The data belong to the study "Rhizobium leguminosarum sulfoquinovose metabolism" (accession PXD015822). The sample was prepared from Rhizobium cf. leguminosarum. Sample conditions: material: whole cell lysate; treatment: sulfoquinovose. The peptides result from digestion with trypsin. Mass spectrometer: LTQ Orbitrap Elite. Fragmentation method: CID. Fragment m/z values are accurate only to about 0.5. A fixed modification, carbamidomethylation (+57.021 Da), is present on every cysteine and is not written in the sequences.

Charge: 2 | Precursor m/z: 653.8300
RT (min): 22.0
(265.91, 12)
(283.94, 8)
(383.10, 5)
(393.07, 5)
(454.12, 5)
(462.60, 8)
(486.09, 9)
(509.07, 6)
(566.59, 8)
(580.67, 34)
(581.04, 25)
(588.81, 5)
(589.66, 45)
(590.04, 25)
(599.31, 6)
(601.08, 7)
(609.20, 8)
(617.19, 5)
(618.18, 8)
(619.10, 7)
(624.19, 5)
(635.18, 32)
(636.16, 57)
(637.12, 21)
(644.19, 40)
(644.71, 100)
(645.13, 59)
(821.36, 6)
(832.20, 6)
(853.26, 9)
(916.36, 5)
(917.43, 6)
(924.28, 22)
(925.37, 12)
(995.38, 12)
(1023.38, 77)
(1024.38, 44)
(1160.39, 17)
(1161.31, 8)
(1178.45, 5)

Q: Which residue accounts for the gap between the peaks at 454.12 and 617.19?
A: The match is tyrosine (Y): gap 163.07, residue mass 163.06.

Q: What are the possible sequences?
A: REAEGFYAVHK - very strong, 99%

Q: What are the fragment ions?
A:
* 265.91 = y2-H2O
* 283.94 = y2
* 383.10 = y3
* 454.12 = y4
* 462.60 = b8²⁺
* 486.09 = b4
* 566.59 = y10-H2O²⁺
* 580.67 = b10²⁺
* 599.31 = y5-H2O
* 617.19 = y5
* 644.71 = precursor-H2O²⁺
* 821.36 = y7
* 853.26 = b7
* 924.28 = b8
* 925.37 = b8 M+1
* 995.38 = a9
* 1023.38 = b9
* 1024.38 = b9 M+1
* 1160.39 = b10
* 1161.31 = b10 M+1

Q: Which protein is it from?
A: Nucleoside diphosphate kinase (ndk, B5ZWZ6, Rhizobium leguminosarum), residues 45 to 55 (not unique: other genes encoding it, 1).

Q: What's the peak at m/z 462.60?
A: m/z 462.60 is identified as b8²⁺, representing the first 8 residues (REAEGFYA), charge 2+.

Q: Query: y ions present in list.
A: y2, y3, y4, y5 and y7.

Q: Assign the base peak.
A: The signal at m/z 644.71 corresponds to precursor-H2O²⁺, namely the whole peptide after loss of water.